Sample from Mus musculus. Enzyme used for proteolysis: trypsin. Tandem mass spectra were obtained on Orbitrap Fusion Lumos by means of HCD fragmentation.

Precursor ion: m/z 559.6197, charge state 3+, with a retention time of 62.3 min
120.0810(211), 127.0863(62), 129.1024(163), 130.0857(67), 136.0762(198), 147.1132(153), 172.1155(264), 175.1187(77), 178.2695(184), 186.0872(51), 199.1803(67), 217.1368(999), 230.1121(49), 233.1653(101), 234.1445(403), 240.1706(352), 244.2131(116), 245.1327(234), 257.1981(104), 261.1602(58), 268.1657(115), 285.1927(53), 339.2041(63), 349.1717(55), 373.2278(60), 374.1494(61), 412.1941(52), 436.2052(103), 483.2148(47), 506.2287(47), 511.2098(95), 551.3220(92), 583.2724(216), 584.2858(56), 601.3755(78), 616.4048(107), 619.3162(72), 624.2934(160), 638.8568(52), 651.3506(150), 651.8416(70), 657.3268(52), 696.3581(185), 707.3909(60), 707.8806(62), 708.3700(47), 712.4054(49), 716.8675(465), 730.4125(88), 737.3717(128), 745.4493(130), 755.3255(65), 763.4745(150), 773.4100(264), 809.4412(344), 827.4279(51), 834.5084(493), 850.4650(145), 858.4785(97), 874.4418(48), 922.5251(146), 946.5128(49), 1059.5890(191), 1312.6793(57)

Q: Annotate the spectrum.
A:
mz,ion
120.0810,immonium F
129.1024,y1-H2O
130.0857,y1-NH3
147.1132,y1
217.1368,a2
233.1653,int. IF-CO
234.1445,y2
245.1327,b2
261.1602,int. IF
349.1717,y3
374.1494,int. MNQ
436.2052,y4
511.2098,int. MNQH
583.2724,y5
651.3506,y11++
696.3581,y6
716.8675,y12++
773.4100,y13++
809.4412,y7
922.5251,y8
1059.5890,y9

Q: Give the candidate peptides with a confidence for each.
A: {"MLMNQHILIFSDSK": "very strong"}

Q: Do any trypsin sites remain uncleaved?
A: It has none.

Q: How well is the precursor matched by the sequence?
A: The calculated m/z comes out at 559.6215, for an error of -3.2 ppm.

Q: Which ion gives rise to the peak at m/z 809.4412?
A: The m/z 809.4412 peak is y7, meaning the last 7 residues (LIFSDSK), charge 1+.

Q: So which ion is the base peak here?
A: m/z 217.1368 corresponds to a2, i.e. the first 2 residues (ML), charge 1+, minus CO.